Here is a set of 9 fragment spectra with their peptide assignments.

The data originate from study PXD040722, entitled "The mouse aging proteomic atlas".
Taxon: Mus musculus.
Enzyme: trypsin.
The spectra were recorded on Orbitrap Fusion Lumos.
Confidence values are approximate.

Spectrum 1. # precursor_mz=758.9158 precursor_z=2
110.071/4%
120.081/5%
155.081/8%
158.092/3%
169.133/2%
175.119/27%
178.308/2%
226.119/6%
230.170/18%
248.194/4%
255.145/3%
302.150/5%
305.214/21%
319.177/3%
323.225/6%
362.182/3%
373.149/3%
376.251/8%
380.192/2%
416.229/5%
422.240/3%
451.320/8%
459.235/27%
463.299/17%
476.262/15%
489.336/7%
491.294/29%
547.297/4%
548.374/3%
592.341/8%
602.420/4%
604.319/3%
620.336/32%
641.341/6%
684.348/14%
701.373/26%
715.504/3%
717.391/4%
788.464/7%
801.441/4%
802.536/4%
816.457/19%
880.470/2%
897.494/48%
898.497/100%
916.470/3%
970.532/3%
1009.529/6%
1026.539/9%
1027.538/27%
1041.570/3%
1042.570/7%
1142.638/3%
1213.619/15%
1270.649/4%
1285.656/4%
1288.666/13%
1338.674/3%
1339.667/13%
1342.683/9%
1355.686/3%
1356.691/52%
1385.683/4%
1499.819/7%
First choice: (tmtpro)-WEPVPGAPGFR [0.99]
Modified residues: a TMTpro tag on the N-terminus
Molecular formula: C66[13C]7H106N16[15N]2O17
Intensity explained: 49%
Source protein: Collagen alpha-1(VII) chain (Col7a1, Q63870)
Residues: 888-898
Residues whose order the peaks leave open: P8-F10
Peak identities: {"y1": 175.119, "y4": 476.262, "y5": 547.297, "y6": 604.319, "y7": 701.373, "y9": 897.494, "y10": 1026.539, "b1": 491.294, "b2": 620.336, "b3": 717.391, "b4": 816.457, "b6": 970.532, "b7": 1041.570, "y1-NH3": 158.092, "y3-NH3": 362.182, "y4-NH3": 459.235, "y7-NH3": 684.348, "y9-NH3": 880.470, "a1": 463.299, "a2": 592.341, "a4": 788.464, "internal PG": 155.081, "internal PGA": 226.119, "internal PGF": 302.150, "internal PGAPG": 380.192, "internal PVPGA": 422.240, "imm F": 120.081, "tag ion": 305.214}

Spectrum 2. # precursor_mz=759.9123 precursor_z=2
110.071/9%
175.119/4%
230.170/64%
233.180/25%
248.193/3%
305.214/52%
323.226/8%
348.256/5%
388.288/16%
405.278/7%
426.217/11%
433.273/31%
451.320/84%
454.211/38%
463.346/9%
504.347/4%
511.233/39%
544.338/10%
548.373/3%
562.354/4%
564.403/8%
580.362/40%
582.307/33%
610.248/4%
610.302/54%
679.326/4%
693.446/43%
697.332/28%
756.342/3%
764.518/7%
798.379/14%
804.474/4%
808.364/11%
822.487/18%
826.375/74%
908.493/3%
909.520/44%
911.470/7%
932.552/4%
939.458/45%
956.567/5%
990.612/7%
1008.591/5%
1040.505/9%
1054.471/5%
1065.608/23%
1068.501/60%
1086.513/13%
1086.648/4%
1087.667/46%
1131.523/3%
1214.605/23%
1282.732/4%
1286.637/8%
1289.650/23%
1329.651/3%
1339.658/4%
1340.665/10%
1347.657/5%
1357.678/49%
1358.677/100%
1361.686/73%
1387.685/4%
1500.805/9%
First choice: [+304.2071]-C[+45.9877]GVSELEK[+304.2071] [0.90]
Source protein: Phosphatidylinositol 4-kinase alpha (Pi4ka, E9Q3L2)
Residues: 1815-1822
Peak identities: {"y1": 451.320, "y2": 580.362, "y3": 693.446, "y4": 822.487, "y5": 909.520, "y6": 1008.591, "y7": 1065.608, "b1": 454.211, "b2": 511.233, "b3": 610.302, "b4": 697.332, "b5": 826.375, "b6": 939.458, "b7": 1068.501, "y2-H2O": 562.354, "y4-H2O": 804.474, "b4-H2O": 679.326, "b5-H2O": 808.364, "a1": 426.217, "a3": 582.307, "a5": 798.379, "a6": 911.470, "a7": 1040.505, "tag ion": 305.214}

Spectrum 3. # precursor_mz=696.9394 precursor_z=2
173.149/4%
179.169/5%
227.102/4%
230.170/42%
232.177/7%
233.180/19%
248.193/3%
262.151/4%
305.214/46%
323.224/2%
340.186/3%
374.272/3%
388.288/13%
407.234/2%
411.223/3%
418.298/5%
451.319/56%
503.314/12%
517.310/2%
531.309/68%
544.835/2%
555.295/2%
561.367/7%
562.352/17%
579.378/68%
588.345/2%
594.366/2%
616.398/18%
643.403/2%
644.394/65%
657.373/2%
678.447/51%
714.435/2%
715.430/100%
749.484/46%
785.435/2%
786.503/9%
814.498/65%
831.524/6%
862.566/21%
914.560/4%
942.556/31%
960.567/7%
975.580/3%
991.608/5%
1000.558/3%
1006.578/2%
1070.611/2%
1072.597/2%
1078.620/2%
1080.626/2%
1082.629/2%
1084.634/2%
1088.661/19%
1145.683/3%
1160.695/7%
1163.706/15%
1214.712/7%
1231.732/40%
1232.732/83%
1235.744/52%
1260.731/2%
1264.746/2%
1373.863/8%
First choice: (tmtpro)-PELAVQK(tmtpro) [0.99]
Modified residues: a TMTpro tag on the N-terminus and a TMTpro tag on K7
Molecular formula: C51[13C]14H111N11[15N]4O17
Intensity explained: 63%
Source protein: 26S proteasome non-ATPase regulatory subunit 7 (Psmd7, P26516)
Residues: 2-8
Residues whose order the peaks leave open: none
Peak identities: {"y1": 451.319, "y2": 579.378, "y3": 678.447, "y4": 749.484, "y5": 862.566, "y6": 991.608, "b2": 531.309, "b3": 644.394, "b4": 715.430, "b5": 814.498, "b6": 942.556, "y2-H2O": 561.367, "y2-NH3": 562.352, "a1": 374.272, "a2": 503.314, "a3": 616.398, "a5": 786.503, "a6": 914.560, "tag ion": 305.214}

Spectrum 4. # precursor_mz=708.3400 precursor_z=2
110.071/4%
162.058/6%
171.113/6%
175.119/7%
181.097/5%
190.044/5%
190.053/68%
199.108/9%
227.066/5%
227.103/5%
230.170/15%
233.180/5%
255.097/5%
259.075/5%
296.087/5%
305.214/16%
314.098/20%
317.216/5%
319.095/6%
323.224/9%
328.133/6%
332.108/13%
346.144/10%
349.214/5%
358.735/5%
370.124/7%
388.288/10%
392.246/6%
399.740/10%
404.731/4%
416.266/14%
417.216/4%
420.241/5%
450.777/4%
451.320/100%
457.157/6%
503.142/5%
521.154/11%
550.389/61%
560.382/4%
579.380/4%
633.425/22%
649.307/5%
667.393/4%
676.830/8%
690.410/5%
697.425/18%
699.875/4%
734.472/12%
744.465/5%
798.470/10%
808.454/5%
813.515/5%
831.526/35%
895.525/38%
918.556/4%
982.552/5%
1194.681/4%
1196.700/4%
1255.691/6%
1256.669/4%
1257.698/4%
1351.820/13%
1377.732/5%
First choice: (ac)-M(ox)EDSPTM(ox)VK(tmtpro) [0.99]
Modified residues: acetylation on the N-terminus, oxidation on M1, oxidation on M7 and a TMTpro tag on K9
Molecular formula: C52[13C]7H99N11[15N]2O22S2
Intensity explained: 70%
Source protein: Urea transporter 1 (Slc14a1, Q8VHL0)
Residues: 1-9
Residues whose order the peaks leave open: none
Peak identities: {"y1": 451.320, "y2": 550.389, "y3": 697.425, "y4": 798.470, "y4 2+": 399.740, "y5": 895.525, "y6": 982.552, "b1": 190.053, "b2": 319.095, "b4": 521.154, "y3-CH4SO": 633.425, "y4-CH4SO": 734.472, "y5-CH4SO": 831.526, "y6-CH4SO": 918.556, "b2-CH4SO": 255.097, "b3-CH4SO": 370.124, "b4-CH4SO": 457.157, "b4-H2O": 503.142, "a1": 162.058, "internal PT-CO": 171.113, "internal PT-H2O": 181.097, "internal PT": 199.108, "internal EDS-H2O": 314.098, "internal PTM(ox)-H2O": 328.133, "internal EDS": 332.108, "internal PTM(ox)": 346.144, "tag ion": 305.214}

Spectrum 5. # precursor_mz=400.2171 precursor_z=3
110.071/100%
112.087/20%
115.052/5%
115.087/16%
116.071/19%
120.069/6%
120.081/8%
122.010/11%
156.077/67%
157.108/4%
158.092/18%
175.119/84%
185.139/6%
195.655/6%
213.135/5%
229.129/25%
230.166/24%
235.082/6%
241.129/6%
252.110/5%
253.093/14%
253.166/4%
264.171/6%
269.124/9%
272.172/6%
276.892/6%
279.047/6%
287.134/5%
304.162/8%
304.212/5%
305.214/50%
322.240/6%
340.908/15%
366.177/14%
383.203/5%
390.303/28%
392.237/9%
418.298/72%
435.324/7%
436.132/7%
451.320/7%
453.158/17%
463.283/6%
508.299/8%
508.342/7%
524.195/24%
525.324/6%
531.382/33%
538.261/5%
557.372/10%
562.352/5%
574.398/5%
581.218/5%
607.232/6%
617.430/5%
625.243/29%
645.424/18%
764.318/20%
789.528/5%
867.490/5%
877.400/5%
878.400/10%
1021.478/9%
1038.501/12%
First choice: [+304.2071]-LRTAC[+45.9877]ER [0.90]
Peak identities: {"y1": 175.119, "y2": 304.162, "y3": 453.158, "y4": 524.195, "y5": 625.243, "b1": 418.298, "b2": 574.398, "y1-H2O": 157.108, "y1-NH3": 158.092, "y2-NH3": 287.134, "y3-NH3": 436.132, "y5-H2O": 607.232, "y6-NH3": 764.318, "b2-NH3": 557.372, "a1": 390.303, "imm R-NH3": 112.087, "tag ion": 305.214}

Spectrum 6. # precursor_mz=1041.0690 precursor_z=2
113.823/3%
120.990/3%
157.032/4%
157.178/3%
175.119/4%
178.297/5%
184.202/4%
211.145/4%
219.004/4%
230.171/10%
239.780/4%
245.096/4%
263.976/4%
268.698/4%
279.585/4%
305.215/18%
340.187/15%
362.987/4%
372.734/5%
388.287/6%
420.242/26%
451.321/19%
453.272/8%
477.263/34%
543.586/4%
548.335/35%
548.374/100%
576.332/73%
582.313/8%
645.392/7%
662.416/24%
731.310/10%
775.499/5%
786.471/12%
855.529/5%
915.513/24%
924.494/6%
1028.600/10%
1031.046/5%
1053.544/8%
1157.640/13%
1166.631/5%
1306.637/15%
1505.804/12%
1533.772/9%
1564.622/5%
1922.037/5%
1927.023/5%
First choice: [+304.2071]-DGVPLEIEC[+45.9877]INPK[+304.2071] [0.90]
Source protein: Copine-2 (Cpne2, P59108)
Residues: 257-269
Peak identities: {"y1": 451.321, "y2": 548.374, "y3": 662.416, "y4": 775.499, "y5": 924.494, "y6": 1053.544, "y7": 1166.631, "y10": 1505.804, "b1": 420.242, "b2": 477.263, "b3": 576.332, "b5": 786.471, "b6": 915.513, "b7": 1028.600, "b8": 1157.640, "b9": 1306.637, "b11": 1533.772, "y3-NH3": 645.392, "a3": 548.335, "internal PL": 211.145, "internal PLE": 340.187, "internal PLEI": 453.272, "internal PLEIE": 582.313, "internal PLEIEC[+45.9877]": 731.310, "tag ion": 305.215}

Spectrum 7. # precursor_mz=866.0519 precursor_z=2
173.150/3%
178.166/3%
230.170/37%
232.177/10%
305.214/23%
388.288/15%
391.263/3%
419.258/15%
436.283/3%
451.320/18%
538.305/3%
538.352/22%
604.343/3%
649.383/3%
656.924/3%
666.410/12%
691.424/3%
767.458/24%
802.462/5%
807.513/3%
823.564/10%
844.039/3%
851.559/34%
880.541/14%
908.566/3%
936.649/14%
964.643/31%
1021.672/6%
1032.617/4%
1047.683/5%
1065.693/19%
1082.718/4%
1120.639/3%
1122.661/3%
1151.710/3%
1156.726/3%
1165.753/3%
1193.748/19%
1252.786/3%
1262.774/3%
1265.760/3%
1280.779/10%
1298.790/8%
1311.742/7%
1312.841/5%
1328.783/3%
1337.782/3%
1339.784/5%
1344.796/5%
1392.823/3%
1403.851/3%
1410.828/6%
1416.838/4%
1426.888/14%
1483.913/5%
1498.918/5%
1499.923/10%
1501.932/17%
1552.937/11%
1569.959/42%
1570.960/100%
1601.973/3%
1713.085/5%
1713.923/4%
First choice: (tmtpro)-NK(tmtpro)LTQSK(tmtpro) [0.99]
Modified residues: a TMTpro tag on the N-terminus, a TMTpro tag on K2 and a TMTpro tag on K7
Molecular formula: C58[13C]21H138N14[15N]6O21
Intensity explained: 43%
Source protein: Complement C3 (C3, P01027)
Residues: 608-614
Residues whose order the peaks leave open: none
Peak identities: {"y1": 451.320, "y2": 538.352, "y3": 666.410, "y4": 767.458, "y5": 880.541, "y6": 1312.841, "y6 2+": 656.924, "b1": 419.258, "b2": 851.559, "b3": 964.643, "b4": 1065.693, "b5": 1193.748, "b6": 1280.779, "y3-NH3": 649.383, "b4-H2O": 1047.683, "b6-H2O": 1262.774, "a1": 391.263, "a2": 823.564, "a3": 936.649, "a5": 1165.753, "a6": 1252.786, "tag ion": 305.214}

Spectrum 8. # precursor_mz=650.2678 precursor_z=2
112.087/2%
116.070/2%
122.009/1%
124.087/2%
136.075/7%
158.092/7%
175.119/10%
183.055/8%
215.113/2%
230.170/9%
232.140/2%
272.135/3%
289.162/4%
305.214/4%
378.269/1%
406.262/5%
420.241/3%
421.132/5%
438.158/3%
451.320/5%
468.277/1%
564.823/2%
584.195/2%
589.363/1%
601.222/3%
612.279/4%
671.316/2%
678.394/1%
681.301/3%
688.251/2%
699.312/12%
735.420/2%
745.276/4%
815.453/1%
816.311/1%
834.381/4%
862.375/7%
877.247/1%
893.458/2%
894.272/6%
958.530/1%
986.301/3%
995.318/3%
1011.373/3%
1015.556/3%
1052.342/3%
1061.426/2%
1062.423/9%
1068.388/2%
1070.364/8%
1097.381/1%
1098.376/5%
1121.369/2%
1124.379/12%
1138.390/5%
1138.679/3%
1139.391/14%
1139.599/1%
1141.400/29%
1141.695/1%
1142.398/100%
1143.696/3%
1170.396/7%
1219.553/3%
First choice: [+304.2071]-TC[+45.9877]GSYC[+45.9877]GGR [0.90]
Source protein: Keratin, type II cuticular Hb6 (Krt86, P97861)
Residues: 2-10
Peak identities: {"y1": 175.119, "y2": 232.140, "y3": 289.162, "y4": 438.158, "y5": 601.222, "y6": 688.251, "y7": 745.276, "y8": 894.272, "b1": 406.262, "b3": 612.279, "b4": 699.312, "b5": 862.375, "b6": 1011.373, "b7": 1068.388, "y1-NH3": 158.092, "y2-NH3": 215.113, "y3-NH3": 272.135, "y4-NH3": 421.132, "y5-NH3": 584.195, "y8-NH3": 877.247, "b4-H2O": 681.301, "a1": 378.269, "a4": 671.316, "a5": 834.381, "imm R-NH3": 112.087, "imm Y": 136.075, "tag ion": 305.214}

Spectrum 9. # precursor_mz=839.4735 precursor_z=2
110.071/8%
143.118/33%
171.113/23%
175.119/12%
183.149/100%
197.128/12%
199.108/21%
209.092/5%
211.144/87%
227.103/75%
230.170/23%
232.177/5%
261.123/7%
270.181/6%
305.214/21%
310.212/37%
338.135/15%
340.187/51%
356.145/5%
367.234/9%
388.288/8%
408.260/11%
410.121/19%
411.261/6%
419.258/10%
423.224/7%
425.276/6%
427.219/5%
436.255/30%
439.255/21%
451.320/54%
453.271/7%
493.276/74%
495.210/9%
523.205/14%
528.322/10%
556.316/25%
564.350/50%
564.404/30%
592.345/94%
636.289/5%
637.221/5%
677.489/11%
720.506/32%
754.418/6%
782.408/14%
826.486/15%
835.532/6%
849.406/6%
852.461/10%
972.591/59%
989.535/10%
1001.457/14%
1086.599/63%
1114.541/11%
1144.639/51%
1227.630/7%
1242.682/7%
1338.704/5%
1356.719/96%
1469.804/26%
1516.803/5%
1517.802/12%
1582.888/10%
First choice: [+304.2071]-MGVPYC[+45.9877]IIK[+304.2071] [0.90]
Peak identities: {"y1": 451.320, "y2": 564.404, "y3": 677.489, "y4": 826.486, "y6": 1086.599, "y8": 1242.682, "b1": 436.255, "b2": 493.276, "b3": 592.345, "b5": 852.461, "b6": 1001.457, "b7": 1114.541, "b8": 1227.630, "a1": 408.260, "a3": 564.350, "internal PYC[+45.9877]": 410.121, "internal PYC[+45.9877]I": 523.205, "internal PYC[+45.9877]II": 636.289, "tag ion": 305.214}